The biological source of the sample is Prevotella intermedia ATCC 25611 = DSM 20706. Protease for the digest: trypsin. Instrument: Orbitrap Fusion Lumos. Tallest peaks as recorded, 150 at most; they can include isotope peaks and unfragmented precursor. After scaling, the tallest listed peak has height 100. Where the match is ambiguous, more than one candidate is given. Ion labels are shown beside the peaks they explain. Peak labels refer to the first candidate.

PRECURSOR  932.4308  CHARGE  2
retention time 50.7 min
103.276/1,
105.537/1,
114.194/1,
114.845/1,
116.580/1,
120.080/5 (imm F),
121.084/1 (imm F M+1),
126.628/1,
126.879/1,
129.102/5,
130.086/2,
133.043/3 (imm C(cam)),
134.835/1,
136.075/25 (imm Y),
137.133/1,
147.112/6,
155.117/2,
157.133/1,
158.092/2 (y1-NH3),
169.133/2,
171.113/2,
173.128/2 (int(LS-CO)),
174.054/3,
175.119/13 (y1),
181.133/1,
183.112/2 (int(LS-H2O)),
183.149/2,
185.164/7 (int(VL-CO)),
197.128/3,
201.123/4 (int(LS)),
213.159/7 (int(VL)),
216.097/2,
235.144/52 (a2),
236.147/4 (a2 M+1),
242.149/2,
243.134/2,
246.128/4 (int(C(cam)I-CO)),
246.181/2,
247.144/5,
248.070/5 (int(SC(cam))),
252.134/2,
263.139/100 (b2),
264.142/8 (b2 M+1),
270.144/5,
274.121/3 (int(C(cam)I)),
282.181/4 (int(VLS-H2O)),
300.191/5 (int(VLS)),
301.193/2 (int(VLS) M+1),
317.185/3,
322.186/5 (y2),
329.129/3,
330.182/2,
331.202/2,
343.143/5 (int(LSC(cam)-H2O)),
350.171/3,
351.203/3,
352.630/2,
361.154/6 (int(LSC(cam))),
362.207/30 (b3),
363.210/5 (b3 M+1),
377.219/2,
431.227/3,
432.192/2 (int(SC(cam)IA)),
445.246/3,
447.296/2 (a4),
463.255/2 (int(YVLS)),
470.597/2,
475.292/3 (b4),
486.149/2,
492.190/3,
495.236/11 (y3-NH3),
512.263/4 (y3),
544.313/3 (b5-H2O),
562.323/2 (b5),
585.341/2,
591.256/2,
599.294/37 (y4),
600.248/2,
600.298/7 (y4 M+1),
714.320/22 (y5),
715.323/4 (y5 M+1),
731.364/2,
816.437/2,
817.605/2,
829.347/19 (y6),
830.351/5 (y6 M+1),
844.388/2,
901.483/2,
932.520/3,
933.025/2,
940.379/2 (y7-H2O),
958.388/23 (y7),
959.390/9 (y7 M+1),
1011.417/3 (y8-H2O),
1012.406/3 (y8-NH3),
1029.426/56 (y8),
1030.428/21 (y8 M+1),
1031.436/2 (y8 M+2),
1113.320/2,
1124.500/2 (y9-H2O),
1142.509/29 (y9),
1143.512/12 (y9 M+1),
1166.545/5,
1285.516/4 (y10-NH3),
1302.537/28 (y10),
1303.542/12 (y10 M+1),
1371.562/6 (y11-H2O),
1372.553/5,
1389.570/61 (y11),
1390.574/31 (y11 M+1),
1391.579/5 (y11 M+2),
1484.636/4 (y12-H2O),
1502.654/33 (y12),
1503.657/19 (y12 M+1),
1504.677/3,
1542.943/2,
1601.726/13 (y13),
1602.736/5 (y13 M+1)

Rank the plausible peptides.
#1 VYVLSC(cam)IAEDDSW(kyn)FR (90%)

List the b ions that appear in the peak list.
b2, b3, b4 and b5.

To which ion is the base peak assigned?
Peak at m/z 263.139, assigned b2: the first 2 residues (VY), charge 1+.